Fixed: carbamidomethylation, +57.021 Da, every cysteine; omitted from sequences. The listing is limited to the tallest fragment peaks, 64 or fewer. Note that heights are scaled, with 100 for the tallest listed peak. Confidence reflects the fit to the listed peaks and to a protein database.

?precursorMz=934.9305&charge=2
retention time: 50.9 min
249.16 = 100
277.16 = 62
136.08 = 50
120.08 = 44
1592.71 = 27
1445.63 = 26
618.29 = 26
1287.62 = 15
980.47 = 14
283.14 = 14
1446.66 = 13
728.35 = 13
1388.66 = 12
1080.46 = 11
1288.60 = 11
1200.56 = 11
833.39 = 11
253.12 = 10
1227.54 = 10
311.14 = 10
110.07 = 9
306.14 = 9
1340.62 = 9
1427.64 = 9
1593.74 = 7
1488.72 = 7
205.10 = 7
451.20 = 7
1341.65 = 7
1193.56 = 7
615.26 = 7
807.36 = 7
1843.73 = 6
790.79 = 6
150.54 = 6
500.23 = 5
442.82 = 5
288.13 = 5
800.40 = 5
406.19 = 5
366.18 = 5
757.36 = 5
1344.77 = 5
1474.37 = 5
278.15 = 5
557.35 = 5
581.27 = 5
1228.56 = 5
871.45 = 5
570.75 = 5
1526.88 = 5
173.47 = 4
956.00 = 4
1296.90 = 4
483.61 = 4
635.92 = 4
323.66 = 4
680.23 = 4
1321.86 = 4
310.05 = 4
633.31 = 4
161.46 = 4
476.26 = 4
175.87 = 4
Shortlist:
1. LYFGTSGYFSQHDLFS: 90%
Modified residues: none; Elemental formula: C89H117N19O26; Error: +2.5 ppm; Bond coverage: 7 of 15; Protein match: Thyroglobulin (TG, P01266); Species: Homo sapiens; Observed mass: 1867.846 Da; Stretches of unproven order: L1-Y2, G4-S6, G7-F9, S10-Q11, D13-L14, F15-S16
Interpreted peaks: y_2 at 253.12 | y_5 at 618.29 | y_7 at 833.39 | y_10 at 1200.56 | y_13 at 1445.63 | y_14 at 1592.71 | b_2 at 277.16 | b_12 at 1388.66 | y_6-H2O at 728.35 | y_13-H2O at 1427.64 | a_2 at 249.16 | internal-YF-CO at 283.14 | internal-FGT-H2O at 288.13 | internal-FGT at 306.14 | internal-YF at 311.14 | internal-HDL at 366.18 | imm. H at 110.07 | imm. F at 120.08 | imm. Y at 136.08

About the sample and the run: Organism(s): Homo sapiens. Fragmentation was done with HCD.